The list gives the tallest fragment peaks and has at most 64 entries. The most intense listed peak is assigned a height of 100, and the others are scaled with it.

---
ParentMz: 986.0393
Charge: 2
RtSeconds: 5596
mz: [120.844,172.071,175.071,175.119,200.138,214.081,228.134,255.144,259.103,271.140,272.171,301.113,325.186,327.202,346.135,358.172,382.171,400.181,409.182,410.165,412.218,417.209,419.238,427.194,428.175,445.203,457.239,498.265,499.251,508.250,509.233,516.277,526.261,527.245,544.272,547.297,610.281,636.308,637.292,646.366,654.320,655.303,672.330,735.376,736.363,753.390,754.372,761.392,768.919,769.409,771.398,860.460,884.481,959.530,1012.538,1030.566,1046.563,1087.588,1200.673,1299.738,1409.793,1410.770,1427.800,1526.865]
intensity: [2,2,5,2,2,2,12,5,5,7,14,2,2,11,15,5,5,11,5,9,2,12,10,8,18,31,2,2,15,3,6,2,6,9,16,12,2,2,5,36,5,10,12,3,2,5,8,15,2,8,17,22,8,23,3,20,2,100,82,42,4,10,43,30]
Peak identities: 1087.588 y10; 1200.673 y11; 1427.800 y13; 1299.738 y12; 646.366 y5; 445.203 b5; 1526.865 y14; 959.530 y8; 860.460 y7; 1030.566 y9; 428.175 b5-17; 771.398 b8; 544.272 b6; 346.135 b4; 761.392 y6; 272.171 y2; 417.209 a5; 547.297 y4; 672.330 b7; 228.134 internal VQ; 327.202 internal VVQ; 419.238 y3; 1410.770 y13-17; 655.303 b7-17; 527.245 b6-17; 754.372 b8-17; 427.194 b5-18; 884.481 b9; 271.140 internal GNV; 526.261 b6-18; 255.144 y2-17; 753.390 b8-18; 259.103 internal SGN; 358.172 internal SGNV; 654.320 b7-18; 175.071 b2; 1409.793 y13-18; 1012.538 b11; 175.119 y1; 200.138 internal VQ-28; 516.277 a6; 214.081 b3-18; 172.071 internal GN
Matches:
* SSGNVVQVIGAVVDVQFPR 99%
PTMs: none; Formula: C87H143N25O27; Precursor error: +2.8 ppm; Share of listed intensity explained: 89%; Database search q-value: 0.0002; Taxon: Candidatus Thiodictyon; Order taken from the database: G3-N4

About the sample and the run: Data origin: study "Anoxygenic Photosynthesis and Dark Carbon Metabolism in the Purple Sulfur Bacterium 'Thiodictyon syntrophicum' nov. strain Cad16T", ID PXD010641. Biological source: Candidatus Thiodictyon syntrophicum str. Cad16. Sample conditions: strain: Cad16T; genome: GCA_002813775.1; material: cells from in situ dialysis bag culture; medium: autotrophic Pfennig's medium II; setting: Lake Cadagno chemocline, in situ. The proteins had been digested by trypsin. Instrument: Q Exactive, HCD.